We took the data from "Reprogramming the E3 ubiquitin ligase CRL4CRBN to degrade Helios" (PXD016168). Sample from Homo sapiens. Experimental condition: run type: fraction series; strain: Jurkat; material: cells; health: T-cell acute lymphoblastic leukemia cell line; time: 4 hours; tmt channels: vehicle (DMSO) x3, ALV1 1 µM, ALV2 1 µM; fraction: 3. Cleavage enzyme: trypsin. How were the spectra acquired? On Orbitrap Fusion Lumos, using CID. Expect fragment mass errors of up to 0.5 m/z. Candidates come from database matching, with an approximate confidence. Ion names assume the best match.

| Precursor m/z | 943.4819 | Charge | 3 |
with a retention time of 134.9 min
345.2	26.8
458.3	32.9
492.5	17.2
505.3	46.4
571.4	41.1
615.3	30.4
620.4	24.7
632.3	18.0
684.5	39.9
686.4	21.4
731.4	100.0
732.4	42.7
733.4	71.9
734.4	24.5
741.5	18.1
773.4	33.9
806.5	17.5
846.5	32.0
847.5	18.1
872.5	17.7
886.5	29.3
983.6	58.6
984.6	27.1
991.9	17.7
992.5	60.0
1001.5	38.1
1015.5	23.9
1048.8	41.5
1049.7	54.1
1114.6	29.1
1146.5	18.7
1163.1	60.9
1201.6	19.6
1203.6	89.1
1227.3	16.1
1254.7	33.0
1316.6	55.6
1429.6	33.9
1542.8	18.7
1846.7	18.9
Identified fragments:
| m/z | ion |
|---|---|
| 505.3 | y2 +EK(tmt) |
| 620.4 | y3 +D |
| 733.4 | y4 +L |
| 846.5 | y5 +I |
| 983.6 | y6 +H |
| 492.5 | y6^2 |
| 1049.7 | y16^2 |
| 632.3 | b3 +(tmt)-EC(cam)L |
| 731.4 | b4 +V |
| 773.4 | b11^2 |
| 1048.8 | b16^2 |
| 1227.3 | b19^2 +LDE |
| 1146.5 | y18-H2O^2 |
| 991.9 | b15^2 or y15-H2O^2 |
| 732.4 | b4+i |
| 734.4 | y4+i |
| 847.5 | y5+i |
| 984.6 | y6+i |
ID: (tmt)-EC(cam)LVPLC(cam)GEEENSVHILDEK(tmt), probability 90%
Chemical formula: C115[13C]8H200N28[15N]2O41S2; Theoretical neutral mass: 2827.4138 Da; Cleavages seen: 9 of 19; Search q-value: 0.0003; Residues the ladder does not order: E1-L3, P5-E11, N12-V14